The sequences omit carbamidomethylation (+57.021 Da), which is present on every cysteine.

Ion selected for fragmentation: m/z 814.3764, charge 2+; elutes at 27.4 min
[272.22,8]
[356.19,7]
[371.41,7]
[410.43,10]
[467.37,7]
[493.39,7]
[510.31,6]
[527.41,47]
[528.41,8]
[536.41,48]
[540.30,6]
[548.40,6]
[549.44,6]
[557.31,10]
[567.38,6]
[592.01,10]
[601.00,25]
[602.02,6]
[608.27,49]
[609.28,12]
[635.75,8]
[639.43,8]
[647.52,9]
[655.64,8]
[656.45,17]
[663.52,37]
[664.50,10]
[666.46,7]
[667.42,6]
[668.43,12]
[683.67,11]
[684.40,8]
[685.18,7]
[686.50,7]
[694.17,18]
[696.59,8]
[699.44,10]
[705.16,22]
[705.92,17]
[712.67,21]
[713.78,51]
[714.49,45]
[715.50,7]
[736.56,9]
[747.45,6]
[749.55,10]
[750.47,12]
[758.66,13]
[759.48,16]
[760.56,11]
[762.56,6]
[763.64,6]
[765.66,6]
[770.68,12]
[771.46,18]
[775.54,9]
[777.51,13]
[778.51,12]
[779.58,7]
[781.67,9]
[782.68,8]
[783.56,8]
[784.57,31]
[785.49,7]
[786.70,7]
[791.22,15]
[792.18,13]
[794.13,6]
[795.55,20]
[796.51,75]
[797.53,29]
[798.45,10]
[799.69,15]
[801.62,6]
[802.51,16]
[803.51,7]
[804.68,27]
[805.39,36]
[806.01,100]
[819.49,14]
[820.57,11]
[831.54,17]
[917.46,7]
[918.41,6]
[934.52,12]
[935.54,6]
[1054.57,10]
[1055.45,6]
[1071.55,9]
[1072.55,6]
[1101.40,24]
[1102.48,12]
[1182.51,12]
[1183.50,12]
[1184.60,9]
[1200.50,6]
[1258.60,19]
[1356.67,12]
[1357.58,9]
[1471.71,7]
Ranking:
1) SNPEEHDYEVRPR (99%)
Formula: C68H102N22O25
Theoretical neutral mass: 1626.7386 Da
Error: -0.2 ppm
Share of listed intensity explained: 31%
Backbone bonds with an ion: 7 of 12
Observed mass: 1626.738 Da
Explained peaks: 713.78 (y11++), 536.41 (y8++), 527.41 (y4), 805.39 (precursor-H2O++), 601.00 (y9++ or b10++), 1101.40 (b9), 694.17 (b6), 656.45 (y5), 802.51 (y6-NH3), 791.22 (b7-H2O), 819.49 (y6), 1356.67 (b11), 934.52 (y7), 1182.51 (b10-H2O or y9-H2O), 1102.48 (b9 M+1), 1054.57 (y8-NH3), 557.31 (b5), 1071.55 (y8), 1357.58 (b11 M+1), 639.43 (y5-NH3), 528.41 (y4 M+1), 272.22 (y2), 917.46 (y7-NH3), 803.51 (y6-NH3 M+1), 935.54 (y7 M+1), 540.30 (b5-NH3), 510.31 (y4-NH3), 1055.45 (y8-NH3 M+1), 1072.55 (y8 M+1)

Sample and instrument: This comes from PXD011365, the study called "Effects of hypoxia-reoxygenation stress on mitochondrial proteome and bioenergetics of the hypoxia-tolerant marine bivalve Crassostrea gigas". Taxon: Magallana gigas. Experimental condition: material: gill mitochondria; extract: phosphoprotein-enriched mitochondrial proteins. For digestion, trypsin was used. The peptide ions were fragmented by CID. Fragment masses are of low resolution, good to about 0.5 m/z.